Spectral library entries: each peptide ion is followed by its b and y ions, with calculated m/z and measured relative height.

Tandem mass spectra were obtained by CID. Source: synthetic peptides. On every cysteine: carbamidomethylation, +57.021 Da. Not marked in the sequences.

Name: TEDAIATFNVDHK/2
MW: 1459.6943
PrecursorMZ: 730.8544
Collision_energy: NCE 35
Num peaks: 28
231.098 3 b2
284.172 8 y2
346.124 11 b3
380.193 1 y6^2+
399.199 16 y3
417.162 18 b4
430.717 1 y7^2+
466.235 3 y8^2+
498.267 3 y4
522.777 1 y9^2+
530.246 9 b5
558.296 8 y10^2+
601.283 5 b6
612.310 14 y5
615.809 22 y11^2+
657.802 1 b12^2+
702.330 4 b7
759.378 21 y6
849.399 3 b8
860.426 39 y7
931.463 100 y8
963.442 1 b9
1044.547 22 y9
1062.510 5 b10
1115.584 6 y10
1177.537 4 b11
1230.611 9 y11
1314.596 5 b12

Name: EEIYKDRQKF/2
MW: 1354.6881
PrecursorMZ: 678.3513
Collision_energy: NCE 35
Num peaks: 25
259.092 7 b2
294.181 2 y2
332.171 1 b5^2+
347.188 1 y5^2+
372.177 6 b3
389.685 1 b6^2+
411.235 3 y6^2+
422.240 1 y3
467.735 1 b7^2+
492.767 10 y7^2+
531.764 8 b8^2+
535.240 2 b4
549.309 24 y8^2+
578.341 36 y4
595.812 100 b9^2+
613.830 13 y9^2+
663.335 2 b5
693.368 18 y5
778.362 15 b6
821.463 14 y6
934.463 4 b7
984.526 17 y7
1062.521 3 b8
1097.610 2 y8
1190.616 1 b9

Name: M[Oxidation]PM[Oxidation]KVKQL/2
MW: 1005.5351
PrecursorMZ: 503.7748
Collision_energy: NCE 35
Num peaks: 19
244.166 1 y4^2+
245.095 9 b2
260.160 14 y2
308.213 1 y5^2+
310.151 4 b5^2+
374.198 12 b6^2+
381.731 8 y6^2+
388.255 27 y3
392.131 4 b3
430.257 39 y7^2+
438.228 100 b7^2+
487.324 18 y4
520.226 4 b4
615.419 8 y5
619.294 20 b5
747.389 29 b6
762.454 8 y6
859.507 4 y7
875.448 4 b7

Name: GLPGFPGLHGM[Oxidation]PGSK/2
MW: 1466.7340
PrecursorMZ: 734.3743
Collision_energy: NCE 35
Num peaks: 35
234.145 1 y2
268.166 1 b3
291.166 1 y3
325.187 1 b4
365.171 1 y7^2+
388.219 3 y4
450.224 1 y9^2+
472.255 8 b5
498.750 6 y10^2+
535.254 1 y5
569.308 1 b6
572.284 3 y11^2+
589.295 1 b12^2+
592.276 4 y6
600.795 1 y12^2+
617.805 5 b13^2+
626.330 1 b7
649.322 100 y13^2+
661.322 1 b14^2+
705.864 1 y14^2+
729.335 1 y7
739.414 1 b8
842.419 1 y8
876.473 3 b9
899.440 1 y9
933.494 1 b10
996.493 28 y10
1080.530 3 b11
1143.562 1 y11
1177.582 1 b12
1200.583 1 y12
1234.604 1 b13
1297.636 1 y13
1321.636 1 b14
1410.720 1 y14

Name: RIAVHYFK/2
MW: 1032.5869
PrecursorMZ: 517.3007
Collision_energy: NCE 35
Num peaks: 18
147.113 2 y1
270.192 2 b2
289.182 36 b5^2+
294.181 34 y2
341.230 4 b3
347.190 2 y5^2+
370.714 100 b6^2+
439.250 7 y7^2+
440.298 21 b4
444.248 65 b7^2+
457.245 31 y3
577.357 66 b5
594.303 9 y4
693.372 4 y5
740.420 85 b6
764.409 5 y6
877.493 7 y7
887.489 46 b7